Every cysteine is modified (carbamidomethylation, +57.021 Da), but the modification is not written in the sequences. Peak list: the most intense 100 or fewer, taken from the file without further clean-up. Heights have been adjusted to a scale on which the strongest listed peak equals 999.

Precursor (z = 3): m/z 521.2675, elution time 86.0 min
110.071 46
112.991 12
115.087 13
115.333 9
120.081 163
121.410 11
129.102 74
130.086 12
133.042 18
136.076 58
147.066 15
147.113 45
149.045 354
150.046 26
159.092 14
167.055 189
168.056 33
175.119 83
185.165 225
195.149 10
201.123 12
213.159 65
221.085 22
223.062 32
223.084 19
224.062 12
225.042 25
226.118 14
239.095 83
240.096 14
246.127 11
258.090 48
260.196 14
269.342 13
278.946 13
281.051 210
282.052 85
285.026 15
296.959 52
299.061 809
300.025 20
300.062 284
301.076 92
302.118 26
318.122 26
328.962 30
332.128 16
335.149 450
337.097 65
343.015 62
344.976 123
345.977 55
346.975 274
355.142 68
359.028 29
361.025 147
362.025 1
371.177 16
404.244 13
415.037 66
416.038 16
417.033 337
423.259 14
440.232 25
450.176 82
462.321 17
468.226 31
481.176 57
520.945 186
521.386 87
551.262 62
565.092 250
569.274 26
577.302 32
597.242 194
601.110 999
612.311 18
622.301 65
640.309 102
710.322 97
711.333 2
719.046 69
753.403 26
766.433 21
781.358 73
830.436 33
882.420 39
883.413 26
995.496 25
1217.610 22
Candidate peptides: {"VIPPCLTAIFDCR": "99%"}
Mass error: +0.9 ppm
Intensity explained: 23%
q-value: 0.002
Protein match: N-acyl-aliphatic-L-amino acid amidohydrolase (408969, A0A7M7TEU7)
Position in protein: 264-276
Taxon: Apis mellifera
Neutral mass: 1560.781 Da
Stretches of unproven order: V1-I2, P3-C5
Peak assignments:
Imm-F	120.081
Imm-C(cam)	133.042
y1	175.119
a2	185.165
b2-H2O	195.149
b2	213.159
y2-NH3	318.122
y2	335.149
int. PPC	355.142
y3	450.176
int. IPPC	468.226
int. PPCLT	569.274
y4	597.242
int. PPCLTA	640.309
y5	710.322
y6	781.358
y7	882.420
y8	995.496

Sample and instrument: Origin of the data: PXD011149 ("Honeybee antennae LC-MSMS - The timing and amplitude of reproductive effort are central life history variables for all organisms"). The sample is from Apis mellifera. Protease used: trypsin. Acquisition was done on Q Exactive.